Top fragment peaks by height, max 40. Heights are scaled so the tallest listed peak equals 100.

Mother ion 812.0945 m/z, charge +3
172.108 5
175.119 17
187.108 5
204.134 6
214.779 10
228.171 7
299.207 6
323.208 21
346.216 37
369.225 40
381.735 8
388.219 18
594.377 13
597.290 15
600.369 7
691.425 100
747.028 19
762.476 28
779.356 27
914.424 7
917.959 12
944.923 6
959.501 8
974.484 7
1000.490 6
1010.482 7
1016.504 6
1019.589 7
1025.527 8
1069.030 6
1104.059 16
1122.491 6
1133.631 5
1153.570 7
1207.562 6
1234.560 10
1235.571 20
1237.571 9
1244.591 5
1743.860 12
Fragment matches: 175.119 (y1); 228.171 (b2); 299.207 (b3); 323.208 (internal PPK); 346.216 (y6(2+)); 369.225 (y3); 381.735 (y7(2+)); 594.377 (y5); 600.369 (b6); 691.425 (y6); 762.476 (y7); 917.959 (y21(2+)); 959.501 (b9); 974.484 (y22(2+)); 1016.504 (y23-NH3(2+)); 1019.589 (y10); 1104.059 (y25(2+)); 1133.631 (y12); 1153.570 (y26(2+)); 1244.591 (b14); 1743.860 (b21)
Call: KVASTLTEEGGGGGGGGGTVAPPKPPR
Confidence: 99%
Alternatives: none in contention
PTMs: none; Matched intensity: 65%; Protein: Zinc finger protein 384 (Zfp384, Q3U1E7); Protein positions: 276-302; Taxon: Mus musculus; Neutral mass: 2433.262 Da

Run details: Species of origin: Mus musculus. Digestion was done with trypsin. MS/MS on Q Exactive HF-X, fragmentation by HCD.